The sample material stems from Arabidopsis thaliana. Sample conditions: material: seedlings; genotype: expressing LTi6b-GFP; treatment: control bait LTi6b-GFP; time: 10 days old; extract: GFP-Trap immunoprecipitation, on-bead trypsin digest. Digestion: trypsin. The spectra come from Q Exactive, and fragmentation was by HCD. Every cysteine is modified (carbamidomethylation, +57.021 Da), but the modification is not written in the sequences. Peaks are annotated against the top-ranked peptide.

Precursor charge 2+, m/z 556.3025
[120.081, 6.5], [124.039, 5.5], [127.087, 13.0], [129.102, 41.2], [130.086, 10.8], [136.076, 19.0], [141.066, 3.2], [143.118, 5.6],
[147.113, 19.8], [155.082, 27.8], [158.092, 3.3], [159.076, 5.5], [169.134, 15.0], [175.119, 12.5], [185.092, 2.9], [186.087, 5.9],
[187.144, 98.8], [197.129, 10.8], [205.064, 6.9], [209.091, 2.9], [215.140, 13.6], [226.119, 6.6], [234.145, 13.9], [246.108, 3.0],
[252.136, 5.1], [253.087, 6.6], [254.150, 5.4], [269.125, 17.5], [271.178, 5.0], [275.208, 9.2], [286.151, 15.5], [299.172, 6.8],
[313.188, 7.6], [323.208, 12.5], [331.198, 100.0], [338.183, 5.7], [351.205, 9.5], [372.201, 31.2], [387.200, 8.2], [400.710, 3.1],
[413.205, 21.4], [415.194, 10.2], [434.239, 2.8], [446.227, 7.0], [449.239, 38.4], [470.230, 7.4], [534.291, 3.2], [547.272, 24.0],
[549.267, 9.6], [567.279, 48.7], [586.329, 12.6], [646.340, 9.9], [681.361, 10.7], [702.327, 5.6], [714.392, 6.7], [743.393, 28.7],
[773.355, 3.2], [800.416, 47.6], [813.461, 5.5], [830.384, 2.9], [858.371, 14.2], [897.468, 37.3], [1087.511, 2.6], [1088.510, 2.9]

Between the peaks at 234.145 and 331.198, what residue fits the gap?
Gap: 97.053 | Match: proline (P) | Residue mass: 97.053

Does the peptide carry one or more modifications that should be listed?
No, nothing to report.

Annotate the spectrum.
y1 +K (147.113), y2 +S (234.145), y3 +P (331.198), y4 +D (446.227), y5 +T (547.272), y6 +V (646.340), y7 +P (743.393), y7^2 (372.201), y8 +G (800.416), y8^2 (400.710), y9 +P (897.468), y9^2 (449.239), b2 +TL (215.140), y1-H2O (129.102), y1-NH3 (130.086), y3-H2O (313.188), b2-H2O (197.129), b4-H2O (351.205), a2 (187.144), int PG-CO (127.087), int PG (155.082), int PS (185.092), int PGP (252.136), int GPV (254.150), int PVTD (413.205), int PGPVTD (567.279)

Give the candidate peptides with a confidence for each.
TLPGPVTDPSK
Certainty: 99%

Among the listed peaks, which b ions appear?
b2.

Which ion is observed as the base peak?
The annotation at m/z 331.198 is y3, which stands for the last 3 residues (PSK), charge 1+.

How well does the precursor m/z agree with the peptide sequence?
The calculated value is m/z 556.3033, and the resulting error is -1.5 ppm.